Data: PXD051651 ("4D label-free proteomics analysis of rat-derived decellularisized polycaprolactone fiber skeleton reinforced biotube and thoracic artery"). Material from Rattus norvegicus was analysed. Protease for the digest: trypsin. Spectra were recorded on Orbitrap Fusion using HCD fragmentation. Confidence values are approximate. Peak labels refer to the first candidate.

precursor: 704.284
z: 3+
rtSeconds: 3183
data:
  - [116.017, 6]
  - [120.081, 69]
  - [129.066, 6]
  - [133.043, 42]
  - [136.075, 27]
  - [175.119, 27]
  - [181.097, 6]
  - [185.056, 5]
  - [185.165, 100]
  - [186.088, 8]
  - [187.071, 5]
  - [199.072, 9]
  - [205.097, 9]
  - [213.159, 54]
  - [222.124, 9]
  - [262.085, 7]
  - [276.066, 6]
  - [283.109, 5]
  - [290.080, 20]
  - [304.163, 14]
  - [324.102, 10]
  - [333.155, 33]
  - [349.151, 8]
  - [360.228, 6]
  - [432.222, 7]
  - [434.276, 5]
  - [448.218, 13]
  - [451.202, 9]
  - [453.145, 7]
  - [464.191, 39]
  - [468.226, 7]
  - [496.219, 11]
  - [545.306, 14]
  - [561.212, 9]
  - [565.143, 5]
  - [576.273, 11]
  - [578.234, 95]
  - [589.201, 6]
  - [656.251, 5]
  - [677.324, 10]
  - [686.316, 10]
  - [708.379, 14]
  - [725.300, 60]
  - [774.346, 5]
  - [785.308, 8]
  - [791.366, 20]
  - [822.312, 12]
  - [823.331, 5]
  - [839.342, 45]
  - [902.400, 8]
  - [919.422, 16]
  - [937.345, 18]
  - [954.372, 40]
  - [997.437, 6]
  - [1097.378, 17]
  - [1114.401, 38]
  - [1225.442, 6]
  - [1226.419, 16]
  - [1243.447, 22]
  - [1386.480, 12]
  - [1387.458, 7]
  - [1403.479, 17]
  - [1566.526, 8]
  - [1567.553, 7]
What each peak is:
175.119	y1 +R
304.163	y2 +E
464.191	y3 +C[Carbamidomethyl]
578.234	y4 +N
725.300	y5 +F
839.342	y6 +N
954.372	y7 +D
1114.401	y8 +C[Carbamidomethyl]
1243.447	y9 +E
1403.479	y10 +C[Carbamidomethyl]
1566.526	y11 +Y
213.159	b2 +VI
360.228	b3 +F
545.306	b5 +GQ
708.379	b6 +Y
997.437	b8 +C[Carbamidomethyl]E
561.212	y4-NH3
822.312	y6-NH3
937.345	y7-NH3
1097.378	y8-NH3
1225.442	y9-H2O
1226.419	y9-NH3
185.165	a2
186.088	internal GQ
205.097	internal FG
262.085	internal C[Carbamidomethyl]E-CO
276.066	internal C[Carbamidomethyl]D
290.080	internal C[Carbamidomethyl]E
324.102	internal YC[Carbamidomethyl]
333.155	internal FGQ
349.151	internal GQY
453.145	internal YC[Carbamidomethyl]E
496.219	internal FGQY
120.081	immonium F
133.043	immonium C(cam)
136.075	immonium Y
Suggested sequence: VIFGQYC[Carbamidomethyl]EC[Carbamidomethyl]DNFNC[Carbamidomethyl]ER - 99%
PTMs: carbamidomethylation on C7, carbamidomethylation on C9 and carbamidomethylation on C14 | Molecular formula: C88H127N25O30S3 | Calculated monoisotopic mass: 2109.8343 Da | Matched intensity: 80% | Source protein: Integrin beta (Itgb2, A0A9K3Y824) | Order not fixed by the main ion series: V1-I2, G4-Q5
Probably mixed in: ADTGFYFC[Carbamidomethyl]EVQNTQGSER/3 at m/z 703.64, with b2 187.071, y4 448.218, y5 576.273, y6 677.324, y7 791.366, y8 919.422